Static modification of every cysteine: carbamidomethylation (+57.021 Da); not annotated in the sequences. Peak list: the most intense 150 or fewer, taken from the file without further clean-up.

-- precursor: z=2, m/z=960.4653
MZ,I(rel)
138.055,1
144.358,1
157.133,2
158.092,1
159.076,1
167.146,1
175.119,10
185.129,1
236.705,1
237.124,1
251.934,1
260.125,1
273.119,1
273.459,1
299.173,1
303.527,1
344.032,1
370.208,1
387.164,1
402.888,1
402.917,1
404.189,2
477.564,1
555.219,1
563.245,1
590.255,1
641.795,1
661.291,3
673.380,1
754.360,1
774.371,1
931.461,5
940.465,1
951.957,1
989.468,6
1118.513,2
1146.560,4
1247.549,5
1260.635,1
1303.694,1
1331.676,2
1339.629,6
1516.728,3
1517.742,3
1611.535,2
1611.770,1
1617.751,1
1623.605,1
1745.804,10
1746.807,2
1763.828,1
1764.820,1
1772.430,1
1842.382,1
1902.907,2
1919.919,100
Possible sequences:
1) ALNAFREESQLAGENDR, probability 99%
PTMs: none | Molecular formula: C79H126N26O30 | Precursor error: +1.4 ppm | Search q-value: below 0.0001 | Observed mass: 1918.916 Da
Explained peaks:
| m/z | ion |
|---|---|
| 157.133 | a2 |
| 158.092 | y1-NH3 |
| 175.119 | y1 |
| 185.129 | b2 |
| 273.119 | y2-NH3 |
| 299.173 | b3 |
| 370.208 | b4 |
| 387.164 | y3-NH3 |
| 404.189 | y3 |
| 590.255 | y5 |
| 661.291 | y6 |
| 673.380 | b6 |
| 774.371 | y7 |
| 931.461 | b8 |
| 951.957 | precursor-NH3^2+ |
| 989.468 | y9 |
| 1118.513 | y10 |
| 1146.560 | b10 |
| 1247.549 | y11 |
| 1516.728 | b14 |
| 1517.742 | b14 iso1 |
| 1745.804 | b16 |
| 1746.807 | b16 iso1 |
| 1919.919 | precursor |

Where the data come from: Source species: Schistosoma mansoni. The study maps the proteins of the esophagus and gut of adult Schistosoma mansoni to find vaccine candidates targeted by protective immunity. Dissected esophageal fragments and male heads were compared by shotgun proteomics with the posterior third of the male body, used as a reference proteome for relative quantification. Digestion was done with trypsin.